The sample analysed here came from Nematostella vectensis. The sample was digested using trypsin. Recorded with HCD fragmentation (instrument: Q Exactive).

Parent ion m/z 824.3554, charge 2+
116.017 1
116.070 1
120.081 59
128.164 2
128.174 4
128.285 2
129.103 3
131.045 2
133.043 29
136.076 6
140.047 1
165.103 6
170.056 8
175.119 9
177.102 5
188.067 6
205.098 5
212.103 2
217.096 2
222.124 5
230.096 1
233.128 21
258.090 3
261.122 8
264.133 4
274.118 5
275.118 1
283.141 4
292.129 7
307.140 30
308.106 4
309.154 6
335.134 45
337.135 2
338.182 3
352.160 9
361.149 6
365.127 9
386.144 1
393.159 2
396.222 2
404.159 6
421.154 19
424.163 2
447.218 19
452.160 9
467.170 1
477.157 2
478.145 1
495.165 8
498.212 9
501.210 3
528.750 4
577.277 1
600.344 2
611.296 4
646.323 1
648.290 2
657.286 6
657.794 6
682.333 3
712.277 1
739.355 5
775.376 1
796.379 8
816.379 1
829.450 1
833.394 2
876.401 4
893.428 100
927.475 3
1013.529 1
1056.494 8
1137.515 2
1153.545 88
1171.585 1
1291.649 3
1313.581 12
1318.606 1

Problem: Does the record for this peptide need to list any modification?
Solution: Yes, this peptide carries carbamylation on the N-terminus, carbamidomethylation on C4 and carbamidomethylation on C12.

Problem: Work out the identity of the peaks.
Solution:
175.12  y1+
338.18  y2+
498.21  y3+
611.30  y4+
682.33  y5+
739.36  y6+
796.38  y7+
893.43  y8+
447.22  y8++
1056.49  y9+
528.75  y9++
1153.55  y10+
577.28  y10++
1313.58  y11+
657.29  y11++
131.05  b1+
188.07  b2+
335.13  b3+
495.17  b4+
876.40  y8-NH3+
170.06  b2-H2O+
477.16  b4-H2O+
307.14  a3+
467.17  a4+
177.10  int GF-CO
205.10  int GF
212.10  int PGG
230.10  int C[Carbamidomethyl]P-CO
233.13  int PY-CO
258.09  int C[Carbamidomethyl]P
261.12  int PY
283.14  int PGGA
308.11  int FC[Carbamidomethyl]
365.13  int GFC[Carbamidomethyl]
396.22  int PGGAI
421.15  int C[Carbamidomethyl]PY
120.08  immonium F
133.04  immonium C(cam)
136.08  immonium Y
657.79  y11++ iso1

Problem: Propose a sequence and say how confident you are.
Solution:
- [Carbamyl]-SGFC[Carbamidomethyl]PYPGGAIC[Carbamidomethyl]YR - 0.85

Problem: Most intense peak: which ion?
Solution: The ion y8+ accounts for m/z 893.428: the last 8 residues (PGGAICYR), charge 1+.

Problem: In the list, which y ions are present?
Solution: y1, y2, y3, y4, y5, y6, y7, y8, y9, y10 and y11.